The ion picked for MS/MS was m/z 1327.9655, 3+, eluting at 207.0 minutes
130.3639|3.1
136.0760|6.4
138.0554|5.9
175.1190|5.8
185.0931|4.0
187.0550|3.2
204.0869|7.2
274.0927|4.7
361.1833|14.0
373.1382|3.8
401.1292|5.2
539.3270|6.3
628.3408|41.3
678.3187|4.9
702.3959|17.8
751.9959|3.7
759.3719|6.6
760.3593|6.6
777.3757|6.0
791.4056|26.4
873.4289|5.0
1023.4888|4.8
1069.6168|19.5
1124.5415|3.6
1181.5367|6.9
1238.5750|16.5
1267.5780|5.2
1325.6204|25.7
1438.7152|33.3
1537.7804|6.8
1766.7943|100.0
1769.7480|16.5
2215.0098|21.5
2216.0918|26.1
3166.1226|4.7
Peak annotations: 175.12 (y1+ +R), 361.18 (y3+ +AD), 628.34 (y6+ +PGI), 791.41 (y7+ +Y), 1023.49 (y9+ +TM), 1124.54 (y10+ +T), 1238.58 (y12+ +GG), 1325.62 (y13+ +S), 1438.72 (y14+ +L), 1537.78 (y15+ +V), 136.08 (Imm-Y)
Best hit: TYNSIM(+15.99)KC(+57.02)DIDIRKDLYANNVLSGGTTMYPGIADR
Est. probability: 90%
Could also be: none close
Modifications: oxidation on M6 and carbamidomethylation on C8
Mass error: -8.1 ppm
Observed mass: 3980.875 Da
Residues the ladder does not order: T1-N20, T27-M28, P30-I32, A33-D34

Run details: The sample originates from Homo sapiens. Fragmentation by HCD.